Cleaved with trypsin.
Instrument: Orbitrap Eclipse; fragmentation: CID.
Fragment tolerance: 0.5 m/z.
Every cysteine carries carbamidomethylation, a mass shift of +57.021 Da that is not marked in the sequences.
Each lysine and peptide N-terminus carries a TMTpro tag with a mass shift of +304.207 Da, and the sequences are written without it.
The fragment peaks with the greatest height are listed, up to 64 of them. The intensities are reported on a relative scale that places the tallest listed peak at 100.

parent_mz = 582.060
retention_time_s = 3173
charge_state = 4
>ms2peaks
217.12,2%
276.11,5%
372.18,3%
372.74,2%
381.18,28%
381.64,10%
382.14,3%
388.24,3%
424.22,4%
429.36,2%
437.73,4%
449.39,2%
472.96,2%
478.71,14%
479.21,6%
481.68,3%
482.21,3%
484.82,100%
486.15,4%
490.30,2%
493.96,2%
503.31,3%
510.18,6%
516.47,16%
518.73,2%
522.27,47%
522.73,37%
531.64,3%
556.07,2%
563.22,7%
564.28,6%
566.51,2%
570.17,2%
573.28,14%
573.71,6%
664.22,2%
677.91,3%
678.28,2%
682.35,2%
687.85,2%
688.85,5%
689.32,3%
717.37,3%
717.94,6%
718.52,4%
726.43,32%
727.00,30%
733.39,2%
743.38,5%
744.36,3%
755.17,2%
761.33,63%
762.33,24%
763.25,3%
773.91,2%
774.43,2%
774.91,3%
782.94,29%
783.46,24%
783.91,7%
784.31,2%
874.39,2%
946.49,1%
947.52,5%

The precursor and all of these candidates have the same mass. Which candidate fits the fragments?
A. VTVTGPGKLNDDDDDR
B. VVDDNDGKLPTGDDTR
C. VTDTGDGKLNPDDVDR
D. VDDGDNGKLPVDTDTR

B, sequence VVDDNDGKLPTGDDTR.

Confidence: 0.99
Identified fragments:
| m/z | ion |
|---|---|
| 761.33 | y7 |
| 726.43 | b8 2+ |
| 782.94 | b9 2+ |
| 381.18 | y7 2+ |
| 762.33 | y7 isotope |
| 563.22 | y5 |
| 743.38 | y7-H2O |
| 276.11 | y2 |
| 437.73 | y8 2+ |
| 503.31 | b2 |
| 874.39 | y8 |
| 733.39 | b4 |
| 682.35 | y10 2+ |